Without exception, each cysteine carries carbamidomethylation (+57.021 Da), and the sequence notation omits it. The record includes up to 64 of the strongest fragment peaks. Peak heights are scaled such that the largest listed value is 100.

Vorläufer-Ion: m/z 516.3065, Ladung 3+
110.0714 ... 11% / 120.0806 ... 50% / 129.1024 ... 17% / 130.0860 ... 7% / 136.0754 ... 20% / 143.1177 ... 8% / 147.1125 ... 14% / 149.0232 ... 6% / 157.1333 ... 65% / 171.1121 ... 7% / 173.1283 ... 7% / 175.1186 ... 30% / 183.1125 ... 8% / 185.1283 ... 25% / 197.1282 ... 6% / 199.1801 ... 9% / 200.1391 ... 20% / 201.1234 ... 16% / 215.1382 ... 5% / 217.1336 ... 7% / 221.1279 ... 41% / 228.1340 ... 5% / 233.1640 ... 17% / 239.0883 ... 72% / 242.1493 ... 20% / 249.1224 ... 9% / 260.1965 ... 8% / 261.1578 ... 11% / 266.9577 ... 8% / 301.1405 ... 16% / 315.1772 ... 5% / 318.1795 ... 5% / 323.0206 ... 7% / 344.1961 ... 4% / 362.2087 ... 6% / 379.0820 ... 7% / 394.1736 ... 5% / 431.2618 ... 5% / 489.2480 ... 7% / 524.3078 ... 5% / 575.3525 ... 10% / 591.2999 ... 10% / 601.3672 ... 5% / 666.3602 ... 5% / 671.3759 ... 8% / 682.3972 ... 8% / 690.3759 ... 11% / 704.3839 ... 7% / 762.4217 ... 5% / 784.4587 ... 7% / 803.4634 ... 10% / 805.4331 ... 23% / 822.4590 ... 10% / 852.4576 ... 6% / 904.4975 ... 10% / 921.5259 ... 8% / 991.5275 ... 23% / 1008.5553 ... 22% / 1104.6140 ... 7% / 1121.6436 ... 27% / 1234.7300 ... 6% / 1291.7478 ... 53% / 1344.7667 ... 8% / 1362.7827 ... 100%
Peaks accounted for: y1 = 175.1186 | y6 = 822.4590 | y7 = 921.5259 | y8 = 1008.5553 | y9 = 1121.6436 | y10 = 1234.7300 | y11 = 1291.7478 | y12 = 1362.7827 | b2 = 185.1283 | y4-17 = 591.2999 | y5-17 = 704.3839 | y6-17 = 805.4331 | y7-17 = 904.4975 | y8-17 = 991.5275 | y9-17 = 1104.6140 | y12-18 = 1344.7667 | a2 = 157.1333 | internal GL-28 = 143.1177 | internal GL = 171.1121 | internal LS-28 = 173.1283 | internal LS-18 = 183.1125 | internal TL-18 = 197.1282 | internal LS = 201.1234 | internal TL = 215.1382 | internal LAG = 242.1493 | imm Y = 136.0754
Rank 1: ALAGLLSVTLYNRR
Confidence in the match: very high, 99%
Modifications: none
Molecular formula: C69H119N21O19
Matched intensity: 54%
Bonds covered: 8 of 13
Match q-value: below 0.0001
Protein match: Proteasome subunit beta (G4VAQ6)
Protein positions: 88-101
Species: Schistosoma mansoni
Measured neutral mass: 1545.898 Da
Order not shown by the fragments: A1-L2, T9-R13

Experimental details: The sample originates from Schistosoma mansoni. Recorded for this sample: material: male posterior third (back end); time: adult, 45 days after mouse infection; sex: male. The proteins had been digested by trypsin.